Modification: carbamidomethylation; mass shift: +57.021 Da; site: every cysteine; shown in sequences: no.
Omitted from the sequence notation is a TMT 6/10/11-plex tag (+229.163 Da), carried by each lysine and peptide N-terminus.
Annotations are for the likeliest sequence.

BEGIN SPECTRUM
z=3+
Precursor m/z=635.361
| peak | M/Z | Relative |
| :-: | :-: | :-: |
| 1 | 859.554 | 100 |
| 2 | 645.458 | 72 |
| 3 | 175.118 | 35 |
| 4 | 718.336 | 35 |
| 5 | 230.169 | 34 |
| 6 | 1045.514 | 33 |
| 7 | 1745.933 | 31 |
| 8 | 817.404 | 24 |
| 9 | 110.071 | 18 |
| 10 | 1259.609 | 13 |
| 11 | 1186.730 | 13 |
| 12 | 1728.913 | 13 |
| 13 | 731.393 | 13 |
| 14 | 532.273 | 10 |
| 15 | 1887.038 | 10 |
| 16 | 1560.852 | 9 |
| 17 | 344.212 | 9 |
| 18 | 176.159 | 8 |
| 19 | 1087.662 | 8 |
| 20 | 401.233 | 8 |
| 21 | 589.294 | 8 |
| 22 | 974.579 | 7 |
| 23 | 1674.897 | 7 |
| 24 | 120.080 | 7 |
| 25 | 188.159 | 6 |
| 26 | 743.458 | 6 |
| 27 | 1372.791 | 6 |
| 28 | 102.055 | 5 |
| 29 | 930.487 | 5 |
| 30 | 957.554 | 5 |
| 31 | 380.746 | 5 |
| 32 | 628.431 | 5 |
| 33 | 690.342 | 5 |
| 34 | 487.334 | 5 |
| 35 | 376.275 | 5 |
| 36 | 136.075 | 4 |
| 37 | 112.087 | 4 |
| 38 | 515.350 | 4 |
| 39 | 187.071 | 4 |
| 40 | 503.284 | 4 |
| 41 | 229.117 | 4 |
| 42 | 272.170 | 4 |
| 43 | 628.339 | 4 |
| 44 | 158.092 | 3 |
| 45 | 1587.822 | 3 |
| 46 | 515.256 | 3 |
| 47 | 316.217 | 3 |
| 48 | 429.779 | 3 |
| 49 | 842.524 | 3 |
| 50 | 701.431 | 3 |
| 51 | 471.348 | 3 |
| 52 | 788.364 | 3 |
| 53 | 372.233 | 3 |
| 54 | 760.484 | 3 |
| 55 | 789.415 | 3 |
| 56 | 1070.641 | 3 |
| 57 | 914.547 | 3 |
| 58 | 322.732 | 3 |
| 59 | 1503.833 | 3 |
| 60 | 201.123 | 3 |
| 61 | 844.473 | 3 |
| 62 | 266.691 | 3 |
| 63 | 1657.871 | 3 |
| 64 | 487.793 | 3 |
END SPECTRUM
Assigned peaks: 102.06 -> imm(E); 112.09 -> imm(R-17); 158.09 -> y1-17; 175.12 -> y1; 187.07 -> int. GE; 201.12 -> int. EV-28; 229.12 -> int. EV; 230.17 -> tag ion; 266.69 -> y2^2; 316.22 -> a1; 344.21 -> b1; 372.23 -> y4-17^2; 380.75 -> y4^2; 401.23 -> b2; 471.35 -> int. LK; 487.79 -> y6^2; 515.35 -> y2-17; 532.27 -> b3; 589.29 -> b4; 628.43 -> y3-17; 645.46 -> y3; 690.34 -> a5; 718.34 -> b5; 743.46 -> y4-17; 760.48 -> y4; 817.40 -> b6; 842.52 -> y5-17; 859.55 -> y5; 930.49 -> b7; 957.55 -> y6-17; 974.58 -> y6; 1045.51 -> b8; 1070.64 -> y7-17; 1087.66 -> y7; 1186.73 -> y8; 1259.61 -> b10; 1372.79 -> y10; 1503.83 -> y11; 1560.85 -> y12
Proposed peptides:
- NGMGEVIDVDLKR (high)
Modifications: only the fixed ones
Calculated mass: 1903.0603 Da
Backbone bonds with an ion: 12 of 12
Protein match: RRM domain-containing protein (NEMVEDRAFT_v1g35532, A7RG33)
Location: 116-128
Taxon: Nematostella vectensis
Measured neutral mass: 1903.061 Da

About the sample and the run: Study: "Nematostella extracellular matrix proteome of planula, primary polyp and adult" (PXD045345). The sample was prepared from Nematostella vectensis. Sample conditions: material: decellularized mesoglea (extracellular matrix). The proteins were cleaved with trypsin. MS instrument: Q Exactive.